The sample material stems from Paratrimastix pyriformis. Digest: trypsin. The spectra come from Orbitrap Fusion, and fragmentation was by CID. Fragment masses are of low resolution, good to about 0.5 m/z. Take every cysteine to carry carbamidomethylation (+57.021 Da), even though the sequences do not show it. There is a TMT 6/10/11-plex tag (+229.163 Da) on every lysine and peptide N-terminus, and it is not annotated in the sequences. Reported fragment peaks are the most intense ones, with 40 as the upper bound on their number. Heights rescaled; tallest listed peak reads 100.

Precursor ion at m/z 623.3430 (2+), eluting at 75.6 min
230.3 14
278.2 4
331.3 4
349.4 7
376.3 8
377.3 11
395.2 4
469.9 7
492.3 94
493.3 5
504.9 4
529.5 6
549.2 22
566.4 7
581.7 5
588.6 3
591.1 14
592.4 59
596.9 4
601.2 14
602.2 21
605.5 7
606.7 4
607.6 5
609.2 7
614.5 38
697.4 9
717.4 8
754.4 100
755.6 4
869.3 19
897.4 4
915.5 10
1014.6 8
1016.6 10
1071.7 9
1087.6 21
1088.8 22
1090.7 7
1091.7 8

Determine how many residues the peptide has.
Residue count: 10.

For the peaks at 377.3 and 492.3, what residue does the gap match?
A residue mass of 115.0, that of aspartate (D), matches the observed gap of 115.0.

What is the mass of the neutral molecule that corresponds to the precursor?
1244.671 Da, i.e. (m/z − 1.00728) × 2.

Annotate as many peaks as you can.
{"754.4": "y8", "492.3": "b2", "592.4": "a4", "614.5": "prec-H2O++", "549.2": "b3", "602.2": "b4-H2O", "869.3": "y9", "377.3": "b1", "915.5": "b7", "697.4": "y7", "1071.7": "b9", "717.4": "b5", "1014.6": "b8", "493.3": "b2 13C", "897.4": "b7-H2O", "331.3": "y3"}

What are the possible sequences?
FDGAPPTVGR
Assignment confidence: secure

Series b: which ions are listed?
b1, b2, b3, b5, b7, b8 and b9.

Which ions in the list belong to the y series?
y3, y7, y8 and y9.